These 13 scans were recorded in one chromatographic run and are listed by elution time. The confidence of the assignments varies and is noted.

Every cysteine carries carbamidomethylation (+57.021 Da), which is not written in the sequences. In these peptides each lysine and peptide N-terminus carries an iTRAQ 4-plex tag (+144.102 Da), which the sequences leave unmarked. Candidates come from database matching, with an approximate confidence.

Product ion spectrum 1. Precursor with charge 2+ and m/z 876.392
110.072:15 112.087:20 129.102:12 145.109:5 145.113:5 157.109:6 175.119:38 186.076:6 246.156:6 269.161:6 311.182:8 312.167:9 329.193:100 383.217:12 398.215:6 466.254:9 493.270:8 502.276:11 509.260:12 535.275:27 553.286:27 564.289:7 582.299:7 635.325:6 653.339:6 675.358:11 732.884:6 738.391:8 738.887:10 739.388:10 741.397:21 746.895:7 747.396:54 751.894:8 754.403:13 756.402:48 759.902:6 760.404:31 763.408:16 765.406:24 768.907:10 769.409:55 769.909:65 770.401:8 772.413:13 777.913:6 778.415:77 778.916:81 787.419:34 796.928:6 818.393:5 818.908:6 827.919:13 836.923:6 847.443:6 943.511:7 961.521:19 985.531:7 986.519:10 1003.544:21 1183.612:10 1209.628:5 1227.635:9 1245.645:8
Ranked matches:
1) THTS[+79.9663]PPRAPSS[+79.9663]PGR 0.90
2) THT[+79.9663]SPPRAPSS[+79.9663]PGR 0.10
Same sequence; the site is what is uncertain.
Molecular formula: C64[13C]3H112N23[15N]O27P2
Protein: Hepatic and glial cell adhesion molecule (Hepacam, Q640R3)
Measured neutral mass: 1750.769 Da
Order not shown by the fragments: T3-S11, P12-G13
Explained peaks, assuming the first: 110.072 imm H, 112.087 imm R-17, 145.109 tag ion, 157.109 y1-18, 175.119 y1, 246.156 b1, 311.182 y3-18, 312.167 y3-17, 329.193 y3, 383.217 b2, 398.215 y4-98, 466.254 b3-18, 502.276 y10-98^2+, 553.286 b4-98, 582.299 y6-98, 653.339 y7-98, 747.396 b6-98, 1003.544 y10-98

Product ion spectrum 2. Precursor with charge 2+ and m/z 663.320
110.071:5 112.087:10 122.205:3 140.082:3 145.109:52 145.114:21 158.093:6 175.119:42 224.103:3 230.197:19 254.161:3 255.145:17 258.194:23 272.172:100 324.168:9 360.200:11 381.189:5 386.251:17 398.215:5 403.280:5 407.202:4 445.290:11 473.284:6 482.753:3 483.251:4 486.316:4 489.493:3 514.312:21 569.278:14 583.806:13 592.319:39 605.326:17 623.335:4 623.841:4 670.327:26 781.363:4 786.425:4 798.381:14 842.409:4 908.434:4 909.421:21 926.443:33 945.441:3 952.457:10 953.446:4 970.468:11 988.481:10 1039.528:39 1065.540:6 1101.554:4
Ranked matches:
1) IQQTGNTS[+79.9663]PR 0.95
Molecular formula: C48[13C]3H89N17[15N]O21P
Measured neutral mass: 1324.625 Da
Order not shown by the fragments: T4-N6, T7-S8
Explained peaks: 112.087 imm R-17, 145.109 tag ion, 158.093 y1-17, 175.119 y1, 230.197 a1, 254.161 y2-18, 255.145 y2-17, 258.194 b1, 272.172 y2, 386.251 b2, 486.316 a3, 514.312 b3, 786.425 b6, 842.409 y8-98, 970.468 y9-98

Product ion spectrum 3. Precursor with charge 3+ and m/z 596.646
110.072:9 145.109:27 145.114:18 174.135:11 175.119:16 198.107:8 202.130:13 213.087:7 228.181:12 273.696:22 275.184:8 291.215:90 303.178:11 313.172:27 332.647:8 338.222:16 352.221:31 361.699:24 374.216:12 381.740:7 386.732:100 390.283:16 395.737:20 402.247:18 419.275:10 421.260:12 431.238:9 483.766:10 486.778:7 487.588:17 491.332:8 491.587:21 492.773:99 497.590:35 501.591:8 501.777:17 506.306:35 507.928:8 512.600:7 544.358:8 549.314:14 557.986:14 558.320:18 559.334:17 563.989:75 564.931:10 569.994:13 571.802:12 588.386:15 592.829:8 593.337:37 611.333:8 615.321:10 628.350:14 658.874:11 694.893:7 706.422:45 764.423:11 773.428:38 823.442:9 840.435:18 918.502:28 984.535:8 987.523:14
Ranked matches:
1) GTAGKS[+79.9663]PDLSSQK 0.99
Molecular formula: C64[13C]9H127N19[15N]3O27P
Protein: 1-phosphatidylinositol 3-phosphate 5-kinase (Pikfyve, Q9Z1T6)
Measured neutral mass: 1786.916 Da
Order not shown by the fragments: P7-D8
Explained peaks: 145.109 tag ion, 174.135 a1, 202.130 b1, 213.087 internal-PD, 275.184 a2, 291.215 y1, 303.178 b2, 352.221 b5^2+, 374.216 b3, 386.732 b6-98^2+, 402.247 y2-17, 419.275 y2, 431.238 b4, 492.773 b8-98^2+, 506.306 y3, 549.314 b9-98^2+, 563.989 p-98^3+, 592.829 b10-98^2+, 593.337 y4, 658.874 y10-98^2+, 706.422 y5, 918.502 y7, 984.535 b8-98, 987.523 y8-98

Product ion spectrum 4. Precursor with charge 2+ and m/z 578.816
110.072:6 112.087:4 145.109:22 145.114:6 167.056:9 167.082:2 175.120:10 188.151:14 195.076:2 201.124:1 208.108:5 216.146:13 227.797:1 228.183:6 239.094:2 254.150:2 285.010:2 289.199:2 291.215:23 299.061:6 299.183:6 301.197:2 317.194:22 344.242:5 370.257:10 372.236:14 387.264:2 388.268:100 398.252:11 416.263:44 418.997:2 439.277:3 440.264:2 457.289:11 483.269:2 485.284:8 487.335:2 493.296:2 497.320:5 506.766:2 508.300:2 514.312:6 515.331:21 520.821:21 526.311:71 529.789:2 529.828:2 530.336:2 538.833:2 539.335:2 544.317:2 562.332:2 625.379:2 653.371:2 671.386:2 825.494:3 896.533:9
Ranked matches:
1) ATVVSS[+79.9663]PK 0.95
Molecular formula: C42[13C]6H86N11[15N]2O17P
Measured neutral mass: 1155.617 Da
Order not shown by the fragments: S5-S6
Explained peaks: 145.109 tag ion, 188.151 a1, 201.124 internal-TV, 216.146 b1, 289.199 a2, 291.215 y1, 299.183 b2-18, 317.194 b2, 370.257 y2-18, 388.268 y2, 398.252 b3-18, 416.263 b3, 457.289 y3-98, 487.335 a4, 497.320 b4-18, 515.331 b4, 529.828 p-98^2+, 544.317 y4-98, 671.386 b6-98

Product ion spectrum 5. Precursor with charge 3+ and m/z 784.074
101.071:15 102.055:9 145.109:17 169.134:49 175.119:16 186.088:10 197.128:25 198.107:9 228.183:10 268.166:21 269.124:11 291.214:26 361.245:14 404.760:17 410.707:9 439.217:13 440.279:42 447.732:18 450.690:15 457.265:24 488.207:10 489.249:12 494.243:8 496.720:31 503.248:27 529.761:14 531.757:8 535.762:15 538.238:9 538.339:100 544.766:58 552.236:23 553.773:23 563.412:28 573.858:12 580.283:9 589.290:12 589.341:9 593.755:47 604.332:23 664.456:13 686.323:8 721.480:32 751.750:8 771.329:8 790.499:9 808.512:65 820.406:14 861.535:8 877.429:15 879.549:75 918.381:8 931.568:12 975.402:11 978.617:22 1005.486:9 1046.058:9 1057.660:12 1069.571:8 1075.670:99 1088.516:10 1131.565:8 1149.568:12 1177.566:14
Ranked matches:
1) RSS[+79.9663]FSEGQTAPVASGTKK 0.50
2) RS[+79.9663]SFSEGQTAPVASGTKK 0.40
Same sequence; the site is what is uncertain.
Protein: Run domain Beclin-1-interacting and cysteine-rich domain-containing protein (Rubcn, Q80U62)
Measured neutral mass: 2349.200 Da
Explained peaks, assuming the first: 101.071 imm Q, 102.055 imm E, 145.109 tag ion, 169.134 internal-PV-28, 186.088 internal-GQ, 197.128 internal-PV, 268.166 internal-APV, 291.214 y1, 361.245 y4^2+, 404.760 y5^2+, 410.707 b6-98^2+, 439.217 b7-98^2+, 440.279 y6^2+, 450.690 b6-18^2+, 457.265 b3-98, 488.207 b7^2+, 503.248 b8-98^2+, 538.339 y8^2+, 552.236 b8^2+, 553.773 b9-98^2+, 563.412 y2, 573.858 y9^2+, 589.290 b10-98^2+, 593.755 b9-18^2+, 604.332 b4-98, 664.456 y3, 721.480 y4, 771.329 b5-18, 790.499 y5-18, 808.512 y5, 820.406 b6-98, 861.535 y6-18, 877.429 b7-98, 879.549 y6, 918.381 b6, 975.402 b7, 978.617 y7, 1005.486 b8-98, 1057.660 y8-18, 1075.670 y8, 1177.566 b10-98

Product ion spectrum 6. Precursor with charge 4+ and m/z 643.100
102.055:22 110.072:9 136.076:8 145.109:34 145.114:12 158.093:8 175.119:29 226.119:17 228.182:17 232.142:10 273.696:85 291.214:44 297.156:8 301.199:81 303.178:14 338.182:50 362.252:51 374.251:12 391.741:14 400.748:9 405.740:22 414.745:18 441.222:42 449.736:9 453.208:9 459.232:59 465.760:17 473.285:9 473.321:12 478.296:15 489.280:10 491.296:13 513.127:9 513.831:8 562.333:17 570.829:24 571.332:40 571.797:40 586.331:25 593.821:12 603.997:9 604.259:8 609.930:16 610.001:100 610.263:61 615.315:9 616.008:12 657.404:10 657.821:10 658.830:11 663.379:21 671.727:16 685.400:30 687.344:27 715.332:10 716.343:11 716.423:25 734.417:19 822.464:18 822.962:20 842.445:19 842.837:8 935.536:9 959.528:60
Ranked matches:
1) SASS[+79.9663]PKPDTKVPQATAEAK 0.65
2) SAS[+79.9663]SPKPDTKVPQATAEAK 0.30
Same sequence; the site is what is uncertain.
Protein: Cell cycle exit and neuronal differentiation protein 1 (Cend1, Q9JKC6)
Measured neutral mass: 2568.371 Da
Explained peaks, assuming the first: 102.055 imm E, 145.109 tag ion, 232.142 b1, 291.214 y1, 297.156 internal-PQA, 303.178 b2, 362.252 y2, 414.745 b6-98^2+, 459.232 b4-98, 473.285 y3-18, 473.321 internal-TKV, 489.280 internal-DTK, 491.296 y3, 562.333 y4, 586.331 internal-KPDT, 663.379 y5, 671.727 y15^3+, 685.400 internal-PDTKV, 716.423 y11^2+, 734.417 y6, 822.464 y13^2+, 822.962 y13^2+ isotope, 959.528 y8

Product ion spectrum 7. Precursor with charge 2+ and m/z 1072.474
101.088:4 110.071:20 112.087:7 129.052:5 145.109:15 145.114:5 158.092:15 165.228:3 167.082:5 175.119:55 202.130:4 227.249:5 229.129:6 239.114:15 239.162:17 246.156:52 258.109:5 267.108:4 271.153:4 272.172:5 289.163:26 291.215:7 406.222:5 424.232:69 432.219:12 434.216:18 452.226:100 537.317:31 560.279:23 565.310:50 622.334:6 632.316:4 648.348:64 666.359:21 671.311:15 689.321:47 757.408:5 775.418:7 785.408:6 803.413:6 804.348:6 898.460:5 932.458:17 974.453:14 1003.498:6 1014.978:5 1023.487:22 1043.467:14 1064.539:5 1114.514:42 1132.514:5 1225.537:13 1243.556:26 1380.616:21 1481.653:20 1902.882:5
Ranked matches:
1) GSYLTHEAS[+79.9663]GLDEQGEAR 0.99
Molecular formula: C83[13C]3H135N25[15N]O36P
Protein: Cell adhesion molecule 4 (Cadm4, Q8R464)
Measured neutral mass: 2142.933 Da
Order not shown by the fragments: G10-L11, G15-E16
Explained peaks: 110.071 imm H, 112.087 imm R-17, 145.109 tag ion, 158.092 y1-17, 175.119 y1, 202.130 b1, 229.129 y2-17, 239.114 internal-TH, 246.156 y2, 258.109 internal-EQ, 267.108 internal-HE, 271.153 b2-18, 289.163 b2, 424.232 a3, 432.219 y4, 434.216 b3-18, 452.226 b3, 537.317 a4, 560.279 y5, 565.310 b4, 648.348 b5-18, 666.359 b5, 671.311 y6-18, 689.321 y6, 775.418 a6, 785.408 b6-18, 803.413 b6, 804.348 y7, 932.458 b7, 974.453 y9, 1003.498 b8, 1023.487 p-98^2+, 1043.467 y10-98, 1114.514 y11-98, 1243.556 y12-98, 1380.616 y13-98, 1481.653 y14-98

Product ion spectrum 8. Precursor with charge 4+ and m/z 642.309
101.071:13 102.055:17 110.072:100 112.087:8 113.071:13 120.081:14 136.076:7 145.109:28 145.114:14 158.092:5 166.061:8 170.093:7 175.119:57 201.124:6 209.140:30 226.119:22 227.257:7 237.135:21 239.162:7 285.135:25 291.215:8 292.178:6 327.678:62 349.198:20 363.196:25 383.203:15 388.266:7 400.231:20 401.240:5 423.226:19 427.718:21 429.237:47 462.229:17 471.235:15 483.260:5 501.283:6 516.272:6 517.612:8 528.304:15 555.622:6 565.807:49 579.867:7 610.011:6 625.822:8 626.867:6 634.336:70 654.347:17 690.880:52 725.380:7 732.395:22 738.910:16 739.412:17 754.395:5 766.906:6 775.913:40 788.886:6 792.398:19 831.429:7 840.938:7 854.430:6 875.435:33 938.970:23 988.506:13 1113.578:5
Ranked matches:
1) FHVGS[+79.9663]AESM[+15.9949]LHVRPGGYTPQR 0.95
Molecular formula: C106[13C]3H169N33[15N]O34PS
Protein: GATOR1 complex protein DEPDC5 (Depdc5, P61460)
Measured neutral mass: 2565.207 Da
Order not shown by the fragments: G4-M9, P14-Y17, P19-Q20
Explained peaks: 101.071 imm Q, 102.055 imm E, 110.072 imm H, 112.087 imm R-17, 120.081 imm F, 136.076 imm Y, 145.109 tag ion, 158.092 y1-17, 175.119 y1, 209.140 internal-HV-28, 226.119 internal-PQ, 237.135 internal-HV, 292.178 b1, 327.678 b5-98^2+, 363.196 b6-98^2+, 383.203 y3-17, 400.231 y3, 401.240 a2, 423.226 y11^3+, 427.718 b7-98^2+, 429.237 b2, 471.235 b8-98^2+, 501.283 y4, 516.272 y9^2+, 528.304 b3, 565.807 y10^2+, 625.822 y11-17^2+, 634.336 y11^2+, 654.347 b5-98, 690.880 y12^2+, 725.380 b6-98, 854.430 b7-98, 875.435 y8, 1113.578 y10-17

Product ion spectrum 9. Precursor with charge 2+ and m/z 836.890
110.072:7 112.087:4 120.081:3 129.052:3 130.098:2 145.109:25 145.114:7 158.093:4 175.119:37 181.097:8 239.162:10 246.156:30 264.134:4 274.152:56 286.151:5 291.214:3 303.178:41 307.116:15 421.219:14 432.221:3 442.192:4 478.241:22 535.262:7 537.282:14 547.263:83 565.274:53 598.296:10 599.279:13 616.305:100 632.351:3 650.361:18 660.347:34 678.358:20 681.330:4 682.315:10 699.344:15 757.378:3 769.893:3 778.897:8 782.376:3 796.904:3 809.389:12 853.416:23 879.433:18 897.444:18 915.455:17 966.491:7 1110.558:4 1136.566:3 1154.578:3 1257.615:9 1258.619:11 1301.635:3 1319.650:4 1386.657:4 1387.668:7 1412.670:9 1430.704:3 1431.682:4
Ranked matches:
1) EFGSLPTT[+79.9663]PSEQR 0.95
Molecular formula: C66[13C]3H110N18[15N]O27P
Protein: Syntaxin-7 (Stx7, O70439)
Measured neutral mass: 1671.765 Da
Order not shown by the fragments: P6-T8, P9-S10
Explained peaks: 112.087 imm R-17, 120.081 imm F, 145.109 tag ion, 158.093 y1-17, 175.119 y1, 246.156 a1, 274.152 b1, 286.151 y2-17, 303.178 y2, 421.219 b2, 432.221 y3, 442.192 internal-PSEQ, 478.241 b3, 537.282 a4, 547.263 b4-18, 565.274 b4, 598.296 y5-18, 599.279 y5-17, 616.305 y5, 650.361 a5, 660.347 b5-18, 678.358 b5, 699.344 y6-98, 897.444 y8-98, 1154.578 y11-98

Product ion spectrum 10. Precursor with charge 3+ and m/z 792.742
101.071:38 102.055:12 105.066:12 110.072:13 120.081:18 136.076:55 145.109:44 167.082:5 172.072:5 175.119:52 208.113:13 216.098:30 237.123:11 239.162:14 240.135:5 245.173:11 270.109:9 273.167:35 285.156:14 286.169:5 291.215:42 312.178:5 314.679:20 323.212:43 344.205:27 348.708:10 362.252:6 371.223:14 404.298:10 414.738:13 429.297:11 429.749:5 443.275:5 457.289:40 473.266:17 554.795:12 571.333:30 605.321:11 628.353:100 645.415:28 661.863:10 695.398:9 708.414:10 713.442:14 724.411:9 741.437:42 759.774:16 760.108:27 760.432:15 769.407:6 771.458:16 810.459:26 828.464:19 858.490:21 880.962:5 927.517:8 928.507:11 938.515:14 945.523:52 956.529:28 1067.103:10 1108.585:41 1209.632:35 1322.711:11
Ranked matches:
1) QALNGLSQLTYSSGS[+79.9663]PTKR 0.98
Molecular formula: C93[13C]6H167N28[15N]2O35P
Protein: Uveal autoantigen with coiled-coil domains and ankyrin repeats (Uaca, Q8CGB3)
Measured neutral mass: 2375.204 Da
Order not shown by the fragments: L9-S15, P16-K18
Explained peaks: 101.071 imm Q, 136.076 imm Y, 145.109 tag ion, 172.072 internal-NG, 175.119 y1, 216.098 internal-SQ, 245.173 a1, 273.167 b1, 285.156 internal-LNG, 323.212 y4^2+, 344.205 b2, 429.297 a3, 429.749 y7-98^2+, 457.289 b3, 473.266 y8-98^2+, 554.795 y9-98^2+, 571.333 b4, 605.321 y10-98^2+, 628.353 b5, 645.415 y4, 661.863 y11-98^2+, 713.442 a6, 724.411 b6-17, 741.437 b6, 769.407 y13-98^2+, 771.458 y6-98, 810.459 b7-18, 828.464 b7, 858.490 y7-98, 938.515 b8-18, 945.523 y8-98, 956.529 b8, 1108.585 y9-98, 1209.632 y10-98, 1322.711 y11-98

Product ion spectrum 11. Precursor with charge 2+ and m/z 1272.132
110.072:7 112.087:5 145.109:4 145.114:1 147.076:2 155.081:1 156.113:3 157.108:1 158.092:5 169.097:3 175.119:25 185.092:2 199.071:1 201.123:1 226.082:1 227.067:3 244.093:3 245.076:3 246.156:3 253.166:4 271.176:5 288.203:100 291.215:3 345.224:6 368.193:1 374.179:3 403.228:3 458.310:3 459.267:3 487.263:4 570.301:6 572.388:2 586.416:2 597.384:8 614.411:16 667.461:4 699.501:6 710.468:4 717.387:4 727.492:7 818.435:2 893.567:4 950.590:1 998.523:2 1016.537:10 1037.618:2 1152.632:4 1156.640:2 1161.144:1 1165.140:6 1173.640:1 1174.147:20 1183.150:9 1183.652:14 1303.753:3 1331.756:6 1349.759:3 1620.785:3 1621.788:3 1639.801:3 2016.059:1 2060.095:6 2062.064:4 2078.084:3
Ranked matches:
1) TVIRLPS[+79.9663]GSGPAS[+79.9663]PTTGSAVDIR 0.65
2) TVIRLPSGS[+79.9663]GPAS[+79.9663]PTTGSAVDIR 0.10
3) TVIRLPS[+79.9663]GSGPASPT[+79.9663]TGSAVDIR 0.05
4) another sequence or form 0.20
Same sequence; the site is what is uncertain.
Protein: AHNAK nucleoprotein (Ahnak, E9Q616)
Measured neutral mass: 2542.249 Da
Explained peaks, assuming the first: 112.087 imm R-17, 145.109 tag ion, 155.081 internal-GP, 157.108 y1-18, 158.092 y1-17, 169.097 internal-PA, 175.119 y1, 246.156 b1, 271.176 y2-17, 288.203 y2, 345.224 b2, 403.228 y3, 458.310 b3, 586.416 a4, 597.384 b4-17, 614.411 b4, 699.501 a5, 710.468 b5-17, 717.387 y7, 727.492 b5, 818.435 y8, 893.567 b7-98, 950.590 b8-98, 998.523 y10-18, 1016.537 y10, 1037.618 b9-98

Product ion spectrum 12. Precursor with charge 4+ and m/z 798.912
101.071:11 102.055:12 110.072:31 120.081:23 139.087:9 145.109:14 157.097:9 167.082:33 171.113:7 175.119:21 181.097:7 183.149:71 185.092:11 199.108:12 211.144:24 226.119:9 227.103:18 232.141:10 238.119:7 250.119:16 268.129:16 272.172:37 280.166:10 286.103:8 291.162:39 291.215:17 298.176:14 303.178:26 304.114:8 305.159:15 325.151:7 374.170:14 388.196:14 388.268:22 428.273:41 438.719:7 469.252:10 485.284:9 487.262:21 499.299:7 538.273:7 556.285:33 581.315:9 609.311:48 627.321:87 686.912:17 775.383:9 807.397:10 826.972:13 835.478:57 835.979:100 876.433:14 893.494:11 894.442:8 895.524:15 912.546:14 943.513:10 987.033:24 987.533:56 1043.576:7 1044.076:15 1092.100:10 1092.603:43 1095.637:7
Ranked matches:
1) SAPSS[+79.9663]APSTPLSTDAPEFLSIPKDRPR 0.85
2) SAPSSAPST[+79.9663]PLSTDAPEFLSIPKDRPR 0.10
Same sequence; the site is what is uncertain.
Molecular formula: C131[13C]6H223N36[15N]2O47P
Protein: Cytoplasmic phosphatidylinositol transfer protein 1 (Pitpnc1, Q8K4R4)
Measured neutral mass: 3191.619 Da
Order not shown by the fragments: P3-S4, S5-T9, T13-D14, A15-E17, F18-I21, P22-D24
Explained peaks, assuming the first: 102.055 imm E, 120.081 imm F, 145.109 tag ion, 175.119 y1, 232.141 b1, 272.172 y2, 280.166 internal-PLS-18, 286.103 internal-STD-18, 298.176 internal-PLS, 303.178 b2, 304.114 internal-STD, 374.170 internal-PEF, 428.273 y3, 469.252 b4-18, 485.284 internal-PKD, 487.262 b4, 556.285 b5-98, 627.321 b6-98, 686.912 y10^2+, 826.972 y13-17^2+, 835.478 y13^2+, 835.979 y13^2+ isotope, 895.524 y6-17, 912.546 y6, 943.513 y15^2+, 987.033 y16^2+, 1043.576 y17^2+, 1044.076 y17^2+ isotope, 1092.100 y18^2+, 1095.637 y8-17

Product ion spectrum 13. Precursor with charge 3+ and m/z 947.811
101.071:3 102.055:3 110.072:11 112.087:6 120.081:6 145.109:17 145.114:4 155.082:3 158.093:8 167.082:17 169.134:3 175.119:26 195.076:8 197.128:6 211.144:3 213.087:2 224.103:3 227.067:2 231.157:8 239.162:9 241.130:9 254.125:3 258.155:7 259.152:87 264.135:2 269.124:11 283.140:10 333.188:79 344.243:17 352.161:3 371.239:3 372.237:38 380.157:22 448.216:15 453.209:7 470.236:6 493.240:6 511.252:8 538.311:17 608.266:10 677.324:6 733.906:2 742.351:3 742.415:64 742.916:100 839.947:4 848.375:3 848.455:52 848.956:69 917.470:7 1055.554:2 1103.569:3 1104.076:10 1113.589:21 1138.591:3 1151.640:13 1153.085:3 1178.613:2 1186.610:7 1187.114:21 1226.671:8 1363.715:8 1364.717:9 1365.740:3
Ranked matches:
1) NIPS[+79.9663]PGQLDPDTRIPVINLEDGTR 0.90
Molecular formula: C116[13C]3H198N34[15N]O43P
Protein: Chromodomain-helicase-DNA-binding protein 7 (Chd7, A2AJK6)
Measured neutral mass: 2840.411 Da
Order not shown by the fragments: P3-S4, P5-D9, P10-D11, T12-R13, P15-V16, I17-E20, G22-T23
Explained peaks: 101.071 imm Q, 102.055 imm E, 112.087 imm R-17, 145.109 tag ion, 155.082 internal-PG, 158.093 y1-17, 169.134 internal-PV-28, 175.119 y1, 197.128 internal-PV, 211.144 internal-IP, 213.087 internal-DP, 231.157 a1, 258.155 y2-18, 259.152 b1, 283.140 internal-PGQ, 333.188 y3, 344.243 a2, 371.239 internal-TRI, 372.237 b2, 448.216 y4, 470.236 internal-PDTR, 511.252 internal-PGQLD, 538.311 b4-98, 733.906 y13-17^2+, 742.415 y13^2+, 742.916 y13^2+ isotope, 839.947 y15-17^2+, 848.455 y15^2+, 848.956 y15^2+ isotope, 917.470 y8, 1103.569 y20^2+, 1113.589 y10, 1186.610 y22-98^2+, 1226.671 y11, 1365.740 y12-17

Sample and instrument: The sample derives from Mus musculus. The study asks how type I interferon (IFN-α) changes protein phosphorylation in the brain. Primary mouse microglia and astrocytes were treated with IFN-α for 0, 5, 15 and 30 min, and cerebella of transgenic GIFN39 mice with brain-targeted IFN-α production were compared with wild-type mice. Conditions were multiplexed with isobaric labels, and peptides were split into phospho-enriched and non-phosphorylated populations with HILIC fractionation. The sample: material: primary astrocytes; extract: singly phosphorylated peptides; fraction: 2. Proteins were cut into peptides with trypsin. The spectra were recorded on Q Exactive.